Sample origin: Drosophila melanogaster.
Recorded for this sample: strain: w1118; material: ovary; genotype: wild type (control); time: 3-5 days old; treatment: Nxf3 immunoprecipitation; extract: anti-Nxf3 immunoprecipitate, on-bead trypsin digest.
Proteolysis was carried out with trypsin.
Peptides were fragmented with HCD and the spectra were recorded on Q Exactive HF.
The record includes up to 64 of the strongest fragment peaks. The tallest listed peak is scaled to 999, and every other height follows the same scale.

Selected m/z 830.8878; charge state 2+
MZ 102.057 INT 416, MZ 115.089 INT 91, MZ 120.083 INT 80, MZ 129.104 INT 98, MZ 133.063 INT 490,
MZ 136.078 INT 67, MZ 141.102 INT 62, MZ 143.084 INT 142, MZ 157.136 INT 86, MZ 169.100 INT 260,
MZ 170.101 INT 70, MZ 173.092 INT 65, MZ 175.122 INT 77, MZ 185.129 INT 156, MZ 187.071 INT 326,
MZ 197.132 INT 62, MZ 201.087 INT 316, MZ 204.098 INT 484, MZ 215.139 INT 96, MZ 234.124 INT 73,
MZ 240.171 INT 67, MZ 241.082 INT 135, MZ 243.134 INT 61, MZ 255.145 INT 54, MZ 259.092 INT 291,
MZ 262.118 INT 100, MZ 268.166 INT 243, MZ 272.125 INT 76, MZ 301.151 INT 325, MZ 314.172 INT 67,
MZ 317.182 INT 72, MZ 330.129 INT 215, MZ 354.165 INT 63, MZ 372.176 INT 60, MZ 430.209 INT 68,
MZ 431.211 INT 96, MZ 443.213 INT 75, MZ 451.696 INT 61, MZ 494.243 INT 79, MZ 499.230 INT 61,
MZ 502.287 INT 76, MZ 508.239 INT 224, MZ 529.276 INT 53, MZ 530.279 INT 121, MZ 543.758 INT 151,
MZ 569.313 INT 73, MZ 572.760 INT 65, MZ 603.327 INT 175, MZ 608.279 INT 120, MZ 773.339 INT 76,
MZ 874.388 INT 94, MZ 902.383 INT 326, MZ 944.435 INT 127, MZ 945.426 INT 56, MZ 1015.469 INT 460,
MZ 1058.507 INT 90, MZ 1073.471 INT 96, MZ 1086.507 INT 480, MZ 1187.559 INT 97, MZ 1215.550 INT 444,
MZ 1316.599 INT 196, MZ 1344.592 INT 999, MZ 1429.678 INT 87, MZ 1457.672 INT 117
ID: AAETERDELAEEIAN
Confidence: very strong
PTMs: none | Elemental formula: C67H109N19O30 | Monoisotopic mass: 1659.7588 Da | Intensity explained: 70% | Cleavages seen: 10 of 14 | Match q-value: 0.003 | Peptide ends: one end was not made by the enzyme | Stretches of unproven order: T4-D7
Fragment assignments: 1344.59 [b12+], 133.06 [y1+], 204.10 [y2+], 1086.51 [b10+], 1015.47 [b9+], 1215.55 [b11+], 902.38 [b8+], 187.07 [y2-NH3+], 201.09 [int(AE)], 259.09 [int(EE)], 508.24 [b9++], 330.13 [int(AEE)], 1316.60 [a12+], 185.13 [int(LA)], 543.76 [b10++], 143.08 [b2+], 241.08 [int(EE-H2O)], 608.28 [b11++], 1457.67 [b13+], 1187.56 [a11+], 215.14 [int(EL-CO)], 874.39 [a8+], 115.09 [a2+], 1058.51 [a10+], 1429.68 [a13+], 272.13 [b3+], 773.34 [b7+], 443.21 [int(ELAE)], 317.18 [y3+], 314.17 [int(ELA)], 173.09 [int(AE-CO)], 354.17 [int(EEI-H2O)], 243.13 [int(EL)], 499.23 [b9-H2O++], 451.70 [b8++], 372.18 [int(EEI)]